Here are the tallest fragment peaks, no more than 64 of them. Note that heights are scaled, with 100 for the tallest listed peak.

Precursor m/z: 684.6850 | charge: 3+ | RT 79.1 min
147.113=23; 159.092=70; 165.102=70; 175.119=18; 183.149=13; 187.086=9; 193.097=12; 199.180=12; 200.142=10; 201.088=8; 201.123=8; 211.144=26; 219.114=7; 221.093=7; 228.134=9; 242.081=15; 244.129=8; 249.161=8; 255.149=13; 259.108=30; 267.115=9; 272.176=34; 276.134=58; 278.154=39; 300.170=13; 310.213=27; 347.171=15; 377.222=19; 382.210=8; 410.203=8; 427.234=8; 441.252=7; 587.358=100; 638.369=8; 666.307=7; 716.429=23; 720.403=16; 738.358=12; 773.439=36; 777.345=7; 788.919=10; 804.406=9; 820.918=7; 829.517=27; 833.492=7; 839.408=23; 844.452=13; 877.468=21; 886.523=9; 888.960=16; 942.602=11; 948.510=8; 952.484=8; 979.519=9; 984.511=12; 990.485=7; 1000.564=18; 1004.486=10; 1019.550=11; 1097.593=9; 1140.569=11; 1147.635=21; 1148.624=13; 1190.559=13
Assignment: FQAEWDKFNLWPLVMK
ID confidence: 99%
Mods: none; Elemental formula: C100H142N22O23S; Calculated mass: 2051.0339 Da; Error: -0.4 ppm; Share of listed intensity explained: 54%; Cleavages seen: 12 of 15; Observed mass: 2051.033 Da
Matched peaks: y1 = 147.113, y2 = 278.154, y3 = 377.222, y5 = 587.358, y6 = 773.439, y7 = 886.523, y8 = 1000.564, y9 = 1147.635, y10(2+) = 638.369, y12(2+) = 788.919, y14(2+) = 888.960, b2 = 276.134, b3 = 347.171, b2-17 = 259.108, internal PL-28 = 183.149, internal AE = 201.088, internal PL = 211.144, internal NL = 228.134, internal DK = 244.129, internal LW-28 = 272.176, internal LW = 300.170, internal PLV = 310.213, internal PLVM = 441.252, immonium W = 159.092

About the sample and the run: The sample material stems from Maribacter sp. MAR_2009_72. The sample: strain: MAR_2009_72 (DSM 29384); material: cells; medium: HaHa_100V with 0.3 g/L casamino acids; treatment: galactose; dose: 2 g/L; time: harvest at OD600 0.25. Protease for the digest: trypsin. For these measurements the instrument was Q Exactive HF and fragmentation was done by HCD.